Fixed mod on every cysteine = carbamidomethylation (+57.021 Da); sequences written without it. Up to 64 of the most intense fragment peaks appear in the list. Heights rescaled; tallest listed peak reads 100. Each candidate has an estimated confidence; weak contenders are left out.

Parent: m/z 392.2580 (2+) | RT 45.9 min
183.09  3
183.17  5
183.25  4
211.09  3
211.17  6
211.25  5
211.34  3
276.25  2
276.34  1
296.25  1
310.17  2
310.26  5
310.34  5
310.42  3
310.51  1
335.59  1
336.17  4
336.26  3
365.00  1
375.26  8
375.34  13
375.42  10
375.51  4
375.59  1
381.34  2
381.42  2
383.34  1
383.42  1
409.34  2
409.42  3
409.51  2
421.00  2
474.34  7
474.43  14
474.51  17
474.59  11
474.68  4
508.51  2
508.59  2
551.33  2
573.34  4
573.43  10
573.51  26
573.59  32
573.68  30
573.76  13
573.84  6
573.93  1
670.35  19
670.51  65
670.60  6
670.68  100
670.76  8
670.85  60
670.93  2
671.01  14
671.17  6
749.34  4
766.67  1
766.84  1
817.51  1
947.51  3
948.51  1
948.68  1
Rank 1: LPVVVTR
Estimated probability: 0.90
Calculated monoisotopic mass: 782.5014 Da
Mass error: +0.0 ppm
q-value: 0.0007
Neutral mass: 782.501 Da
Stretches of unproven order: V5-R7
Assigned peaks: 183.17 a2 | 211.17 b2 | 310.34 b3 | 375.34 y3 | 409.42 b4 | 474.51 y4 | 573.59 y5 | 670.68 y6

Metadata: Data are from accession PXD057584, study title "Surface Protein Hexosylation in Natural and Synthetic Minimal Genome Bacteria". Species listed for the study: Mycoplasmoides genitalium G37 and Mycoplasma mycoides subsp. capri str. GM12. The sample: strain: JCVI-Syn3A; material: membrane-enriched cell fraction; genotype: synthetic minimal genome; medium: SP4 medium with 3 mg/mL maltose; time: stationary phase; extract: trypsin/Lys-C digest, C18 cleanup. The proteins had been digested by trypsin. MS used: LTQ Orbitrap Velos Pro. The fragment scans are low resolution (about ±0.5 m/z).